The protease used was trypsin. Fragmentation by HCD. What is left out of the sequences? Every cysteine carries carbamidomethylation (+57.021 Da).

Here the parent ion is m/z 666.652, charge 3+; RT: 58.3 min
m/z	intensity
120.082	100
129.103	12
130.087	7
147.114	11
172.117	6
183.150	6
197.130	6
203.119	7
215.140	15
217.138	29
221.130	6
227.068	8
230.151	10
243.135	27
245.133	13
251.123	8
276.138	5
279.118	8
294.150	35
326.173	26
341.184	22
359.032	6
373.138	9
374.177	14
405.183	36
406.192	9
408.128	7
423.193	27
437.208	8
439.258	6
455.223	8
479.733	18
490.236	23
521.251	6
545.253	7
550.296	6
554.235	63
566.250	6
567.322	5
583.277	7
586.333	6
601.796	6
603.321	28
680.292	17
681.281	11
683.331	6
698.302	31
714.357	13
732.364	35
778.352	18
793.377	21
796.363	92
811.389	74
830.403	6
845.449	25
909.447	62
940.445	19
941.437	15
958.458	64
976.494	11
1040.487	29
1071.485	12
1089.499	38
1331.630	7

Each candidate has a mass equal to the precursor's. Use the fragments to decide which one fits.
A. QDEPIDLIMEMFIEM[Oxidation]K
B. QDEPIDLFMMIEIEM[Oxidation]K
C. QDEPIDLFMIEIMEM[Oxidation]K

C; QDEPIDLFMIEIMEM[Oxidation]K.

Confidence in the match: very high
Peak identities:
mz,ion
120.082,imm(F)
129.103,y1-H2O
130.087,y1-NH3
147.114,y1
215.140,internal IE-CO
217.138,internal MI-CO
227.068,b2-NH3
230.151,y2-CH4SO
243.135,internal IE
245.133,internal MI
251.123,internal FM-CO
276.138,y2-H2O
279.118,internal FM
294.150,y2
326.173,internal PID
373.138,b3
374.177,internal MIE
405.183,y3-H2O
408.128,internal MEM[Oxidation]
423.193,y3
439.258,internal PIDL
455.223,y7++
490.236,y4-CH4SO
554.235,y4
566.250,b5-NH3
583.277,b5
603.321,y5-CH4SO
680.292,b6-H2O
681.281,b6-NH3
698.302,b6
732.364,y6-CH4SO
778.352,y6-H2O
793.377,b7-H2O
796.363,y6
811.389,b7
845.449,y7-CH4SO
909.447,y7
940.445,b8-H2O
941.437,b8-NH3
958.458,b8
976.494,y8-CH4SO
1040.487,y8
1071.485,b9-H2O
1089.499,b9
1331.630,b11